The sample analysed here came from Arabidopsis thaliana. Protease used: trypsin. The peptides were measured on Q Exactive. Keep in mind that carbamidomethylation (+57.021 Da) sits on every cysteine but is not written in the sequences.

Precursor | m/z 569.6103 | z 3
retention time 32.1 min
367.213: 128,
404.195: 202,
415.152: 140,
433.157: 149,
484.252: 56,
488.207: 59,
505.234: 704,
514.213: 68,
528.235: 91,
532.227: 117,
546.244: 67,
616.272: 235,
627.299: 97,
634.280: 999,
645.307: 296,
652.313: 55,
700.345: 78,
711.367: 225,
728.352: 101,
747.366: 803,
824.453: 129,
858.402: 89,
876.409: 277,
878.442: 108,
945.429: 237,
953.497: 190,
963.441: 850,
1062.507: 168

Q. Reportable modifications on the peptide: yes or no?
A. None.

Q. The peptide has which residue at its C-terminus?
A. Residue: arginine (R).

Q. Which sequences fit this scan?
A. LVSDTEVSELETNDR
Certainty: 0.99
Alternatives: none found

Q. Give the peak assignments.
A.
634.28  y5+
963.44  y8+
747.37  y6+
505.23  y4+
645.31  b6+
876.41  y7+
945.43  y8-H2O+
616.27  y5-H2O+
404.20  y3+
1062.51  y9+
433.16  int SDTE
627.30  b6-H2O+
858.40  y7-H2O+
488.21  y4-NH3+

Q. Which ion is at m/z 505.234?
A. For m/z 505.234, the assignment is y4+: the last 4 residues (TNDR), charge 1+.

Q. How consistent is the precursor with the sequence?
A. Taking 569.6075 as the calculated m/z, the error equals +4.9 ppm.